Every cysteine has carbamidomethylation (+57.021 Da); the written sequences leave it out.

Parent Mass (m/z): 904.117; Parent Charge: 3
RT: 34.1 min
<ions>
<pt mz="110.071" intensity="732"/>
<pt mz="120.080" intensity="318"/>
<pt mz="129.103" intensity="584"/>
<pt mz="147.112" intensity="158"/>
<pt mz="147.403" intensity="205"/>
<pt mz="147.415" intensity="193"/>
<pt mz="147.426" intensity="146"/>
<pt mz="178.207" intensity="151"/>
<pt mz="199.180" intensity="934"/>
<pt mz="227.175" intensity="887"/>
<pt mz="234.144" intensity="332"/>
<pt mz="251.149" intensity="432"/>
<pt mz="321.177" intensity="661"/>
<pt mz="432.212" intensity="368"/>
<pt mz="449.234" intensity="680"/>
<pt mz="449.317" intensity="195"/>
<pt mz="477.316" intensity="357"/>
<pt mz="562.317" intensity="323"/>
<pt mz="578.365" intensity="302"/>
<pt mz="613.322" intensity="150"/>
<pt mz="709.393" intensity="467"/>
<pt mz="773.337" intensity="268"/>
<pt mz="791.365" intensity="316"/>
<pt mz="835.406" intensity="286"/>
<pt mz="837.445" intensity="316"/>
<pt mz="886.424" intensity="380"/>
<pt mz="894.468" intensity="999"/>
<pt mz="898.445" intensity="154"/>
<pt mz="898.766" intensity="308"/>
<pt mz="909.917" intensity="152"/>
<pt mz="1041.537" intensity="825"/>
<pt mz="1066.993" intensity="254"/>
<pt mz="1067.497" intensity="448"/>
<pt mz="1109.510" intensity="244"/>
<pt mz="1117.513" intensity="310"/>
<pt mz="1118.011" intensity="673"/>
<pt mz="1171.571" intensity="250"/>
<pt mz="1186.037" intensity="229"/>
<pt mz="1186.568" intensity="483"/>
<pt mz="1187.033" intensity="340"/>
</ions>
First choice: LIIHTGEKPYNCNEFGGAFIQSSK (prob. 0.99)
Modified residues: only the fixed ones | Chemical formula: C121H184N32O37S | Calculated mass: 2709.3221 Da | Bond coverage: 14 of 23 | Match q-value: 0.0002 | Measured neutral mass: 2709.329 Da | Stretches of unproven order: G6-K8, P9-E14, G17-A18
Explained peaks:
147.112	y1
234.144	y2
321.177	y3
449.234	y4
562.317	y5
709.393	y6
837.445	y8
894.468	y9
1041.537	y10
909.917	y16^2
1066.993	y19^2
1117.513	y20^2
1186.037	y21^2
227.175	b2
477.316	b4
578.365	b5
835.406	b14^2
129.103	y1-H2O
432.212	y4-NH3
1186.568	b21-H2O^2
199.180	a2
449.317	a4
898.445	parent-NH3^3
251.149	int(IH)
110.071	H immonium
120.080	F immonium
898.766	parent-NH3^3 isotope
1067.497	y19^2 isotope
1118.011	y20^2 isotope

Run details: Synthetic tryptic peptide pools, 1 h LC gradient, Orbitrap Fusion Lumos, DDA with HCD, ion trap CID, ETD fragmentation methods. Sample conditions: run type: standard; material: synthetic tryptic peptide pool. Frag. method: HCD. Sample: chemically synthesised peptides.